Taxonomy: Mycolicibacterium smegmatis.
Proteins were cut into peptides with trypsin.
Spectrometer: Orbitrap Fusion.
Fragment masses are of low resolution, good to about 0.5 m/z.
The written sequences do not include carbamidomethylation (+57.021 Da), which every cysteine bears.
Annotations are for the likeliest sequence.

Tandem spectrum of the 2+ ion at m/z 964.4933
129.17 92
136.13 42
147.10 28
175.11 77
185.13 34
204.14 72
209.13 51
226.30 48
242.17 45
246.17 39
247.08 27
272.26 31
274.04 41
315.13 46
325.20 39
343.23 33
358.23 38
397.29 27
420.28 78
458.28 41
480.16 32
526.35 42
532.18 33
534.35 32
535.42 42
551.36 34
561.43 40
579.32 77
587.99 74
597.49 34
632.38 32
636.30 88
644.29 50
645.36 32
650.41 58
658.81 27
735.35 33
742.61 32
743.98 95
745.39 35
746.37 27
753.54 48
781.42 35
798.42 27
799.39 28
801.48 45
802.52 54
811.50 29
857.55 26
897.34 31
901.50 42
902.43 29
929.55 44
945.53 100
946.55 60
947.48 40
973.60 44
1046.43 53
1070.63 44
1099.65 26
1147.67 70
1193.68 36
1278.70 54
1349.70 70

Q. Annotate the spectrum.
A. 147.10 y1; 204.14 y2; 420.28 y4; 535.42 y5; 636.30 y6; 735.35 y7; 945.53 y9; 1046.43 y10; 1147.67 y11; 1278.70 y12; 1349.70 y13; 743.98 y14²⁺; 242.17 b3; 343.23 b4; 579.32 b6; 650.41 b7; 781.42 b8; 1193.68 b12; 798.42 b16²⁺; 129.17 y1-H2O; 325.20 b4-H2O; 632.38 b7-H2O; 946.55 y9 iso1

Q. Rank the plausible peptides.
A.
1) IGATVHAMTTPLVTDSEGK	very high, 99%

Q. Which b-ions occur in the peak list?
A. b3, b4, b6, b7, b8, b12 and b16.

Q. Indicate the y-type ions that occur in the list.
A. y1, y2, y4, y5, y6, y7, y9, y10, y11, y12, y13 and y14.

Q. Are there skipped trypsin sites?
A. The peptide contains none.

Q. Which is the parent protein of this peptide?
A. Tyrosine--tRNA ligase (tyrS, A0QYR4), residues 219 to 237.